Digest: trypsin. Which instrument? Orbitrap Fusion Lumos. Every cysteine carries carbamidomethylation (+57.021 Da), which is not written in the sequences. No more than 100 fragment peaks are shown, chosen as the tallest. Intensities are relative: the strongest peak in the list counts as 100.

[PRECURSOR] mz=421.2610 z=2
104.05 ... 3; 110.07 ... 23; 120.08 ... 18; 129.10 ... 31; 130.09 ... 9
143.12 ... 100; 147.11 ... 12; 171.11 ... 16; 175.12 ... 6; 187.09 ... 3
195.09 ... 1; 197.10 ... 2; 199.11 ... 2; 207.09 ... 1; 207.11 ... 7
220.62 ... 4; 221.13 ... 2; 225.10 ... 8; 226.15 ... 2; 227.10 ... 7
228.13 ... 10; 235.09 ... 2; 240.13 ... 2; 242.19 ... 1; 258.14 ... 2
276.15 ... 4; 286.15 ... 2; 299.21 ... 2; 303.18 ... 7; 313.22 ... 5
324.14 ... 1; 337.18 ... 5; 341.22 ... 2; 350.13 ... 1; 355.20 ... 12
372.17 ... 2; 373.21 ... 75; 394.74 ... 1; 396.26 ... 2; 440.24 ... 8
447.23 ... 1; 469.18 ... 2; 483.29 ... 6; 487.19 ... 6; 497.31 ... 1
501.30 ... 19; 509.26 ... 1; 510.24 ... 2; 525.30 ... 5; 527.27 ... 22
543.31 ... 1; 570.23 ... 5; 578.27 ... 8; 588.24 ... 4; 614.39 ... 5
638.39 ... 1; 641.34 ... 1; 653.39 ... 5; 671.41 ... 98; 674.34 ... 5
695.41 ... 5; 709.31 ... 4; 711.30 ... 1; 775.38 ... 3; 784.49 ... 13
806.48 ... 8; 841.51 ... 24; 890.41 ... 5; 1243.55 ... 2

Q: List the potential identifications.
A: {"GLGLKPEK": "confident"}

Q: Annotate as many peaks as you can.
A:
* 129.10 = y1-H2O+
* 130.09 = y1-NH3+
* 143.12 = a2+
* 147.11 = y1+
* 171.11 = b2+
* 199.11 = internal PE-CO
* 226.15 = b5-H2O++
* 227.10 = internal PE
* 228.13 = b3+
* 242.19 = internal LK
* 258.14 = y2-H2O+
* 276.15 = y2+
* 299.21 = internal GLK
* 313.22 = a4+
* 341.22 = b4+
* 355.20 = y3-H2O+
* 373.21 = y3+
* 396.26 = internal GLKP
* 483.29 = y4-H2O+
* 501.30 = y4+
* 614.39 = y5+
* 653.39 = y6-H2O+
* 671.41 = y6+
* 695.41 = b7+
* 784.49 = y7+
* 841.51 = p+